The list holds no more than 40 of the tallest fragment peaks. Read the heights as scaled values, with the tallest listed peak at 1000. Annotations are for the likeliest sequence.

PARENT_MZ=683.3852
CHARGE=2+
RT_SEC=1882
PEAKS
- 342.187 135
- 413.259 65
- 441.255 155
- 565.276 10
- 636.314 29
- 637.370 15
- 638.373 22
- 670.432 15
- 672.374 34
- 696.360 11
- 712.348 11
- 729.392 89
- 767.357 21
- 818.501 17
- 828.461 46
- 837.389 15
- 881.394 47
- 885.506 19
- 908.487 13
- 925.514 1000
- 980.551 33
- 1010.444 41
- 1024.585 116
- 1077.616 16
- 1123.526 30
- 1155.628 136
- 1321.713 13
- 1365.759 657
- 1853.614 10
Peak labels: y6 672.374, y7 +G 729.392, y8 +V 828.461, y9 +P 925.514, y10 +V 1024.585, y11 +M 1155.628, b3 +PIM 342.187, b4 +V 441.255, b6 +PV 637.370, y9-NH3 908.487, a4 413.259, precursor 1365.759
Top hit: PIMVPVGPETLGR
Confidence in the match: very strong
Lower-ranked matches: none close
Mods: none; Elemental formula: C61H104N16O17S; Theoretical neutral mass: 1364.7486 Da; Share of listed intensity explained: 87%; Cleavages seen: 6 of 12; Protein match: ATP synthase subunit beta (AM587_10013144, W2GK80); Position in protein: 99-111; Organism: Phytophthora nicotianae; Cleavage: one end was not made by the enzyme

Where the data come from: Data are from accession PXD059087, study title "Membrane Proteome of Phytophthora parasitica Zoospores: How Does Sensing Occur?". Sample source (organism): Phytophthora nicotianae. Experimental condition: material: zoospore flagella membrane fraction; time: zoospore stage; medium: V8 liquid medium, then 2% water agar for 7 days, zoospores released in water; extract: membrane-enriched (Mem-PER), SDS-PAGE gel band in-gel tryptic digest. Enzyme: trypsin. For these measurements the instrument was timsTOF Pro.